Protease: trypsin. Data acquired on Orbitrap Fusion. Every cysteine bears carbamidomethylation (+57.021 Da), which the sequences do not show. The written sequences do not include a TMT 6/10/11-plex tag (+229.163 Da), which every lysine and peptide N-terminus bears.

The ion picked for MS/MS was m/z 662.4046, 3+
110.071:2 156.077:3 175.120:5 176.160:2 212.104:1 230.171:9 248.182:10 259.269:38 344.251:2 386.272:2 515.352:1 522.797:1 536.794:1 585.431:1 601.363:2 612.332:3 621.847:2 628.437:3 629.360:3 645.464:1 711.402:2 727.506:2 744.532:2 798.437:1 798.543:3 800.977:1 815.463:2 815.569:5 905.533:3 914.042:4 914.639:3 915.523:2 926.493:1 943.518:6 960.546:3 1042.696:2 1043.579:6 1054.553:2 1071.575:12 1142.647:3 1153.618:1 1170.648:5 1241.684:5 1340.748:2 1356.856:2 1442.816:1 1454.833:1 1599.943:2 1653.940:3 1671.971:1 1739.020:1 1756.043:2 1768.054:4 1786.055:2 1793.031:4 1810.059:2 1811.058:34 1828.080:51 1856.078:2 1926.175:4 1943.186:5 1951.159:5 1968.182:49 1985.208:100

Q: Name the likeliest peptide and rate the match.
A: {"RNEVSQQVAVLKR": 0.99}

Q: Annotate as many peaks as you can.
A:
| m/z | ion |
|---|---|
| 175.120 | y1 |
| 230.171 | intact tag |
| 386.272 | b1 |
| 515.352 | y2-NH3 |
| 601.363 | a3 |
| 612.332 | b3-NH3 |
| 628.437 | y3-NH3 |
| 629.360 | b3 |
| 645.464 | y3 |
| 711.402 | b4-NH3 |
| 727.506 | y4-NH3 |
| 744.532 | y4 |
| 798.437 | b5-NH3 |
| 798.543 | y5-NH3 |
| 815.463 | b5 |
| 815.569 | y5 |
| 914.639 | y6 |
| 915.523 | a6 |
| 926.493 | b6-NH3 |
| 943.518 | b6 |
| 1042.696 | y7 |
| 1043.579 | a7 |
| 1054.553 | b7-NH3 |
| 1071.575 | b7 |
| 1142.647 | a8 |
| 1153.618 | b8-NH3 |
| 1170.648 | b8 |
| 1241.684 | b9 |
| 1340.748 | b10 |
| 1356.856 | y10 |
| 1599.943 | y12 |
| 1985.208 | precursor |